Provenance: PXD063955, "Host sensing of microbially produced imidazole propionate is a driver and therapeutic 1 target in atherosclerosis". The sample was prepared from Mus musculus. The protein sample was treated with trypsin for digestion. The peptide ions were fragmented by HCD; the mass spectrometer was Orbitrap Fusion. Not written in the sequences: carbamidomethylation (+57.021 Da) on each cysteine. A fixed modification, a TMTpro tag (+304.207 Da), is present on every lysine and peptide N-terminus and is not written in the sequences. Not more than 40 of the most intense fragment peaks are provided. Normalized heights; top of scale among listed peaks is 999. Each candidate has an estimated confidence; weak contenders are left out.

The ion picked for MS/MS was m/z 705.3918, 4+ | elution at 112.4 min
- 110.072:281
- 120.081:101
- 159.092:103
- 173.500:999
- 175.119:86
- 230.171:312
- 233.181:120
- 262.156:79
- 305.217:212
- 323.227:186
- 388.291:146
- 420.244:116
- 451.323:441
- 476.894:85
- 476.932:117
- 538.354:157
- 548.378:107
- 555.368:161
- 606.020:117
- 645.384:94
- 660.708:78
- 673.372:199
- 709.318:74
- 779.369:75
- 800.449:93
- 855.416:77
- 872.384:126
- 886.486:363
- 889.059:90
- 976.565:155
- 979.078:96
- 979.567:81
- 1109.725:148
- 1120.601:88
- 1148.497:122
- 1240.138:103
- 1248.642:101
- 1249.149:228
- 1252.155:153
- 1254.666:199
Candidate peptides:
1. DECYFEKEPEKK	99%
Formula: C102[13C]28H204N20[15N]8O37S; Precursor error: +0.6 ppm; Bonds covered: 6 of 11; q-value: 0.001; Species: Mus musculus; Measured neutral mass: 2817.538 Da; Order taken from the database: E2-C3, F5-E6, K7-E8, P9-K11
Fragment assignments: 120.081 F immonium, 305.217 cleaved tag, 420.244 b1, 451.323 y1, 555.368 y4^2, 709.318 b3, 800.449 y11^3, 872.384 b4, 1109.725 y4, 1148.497 b6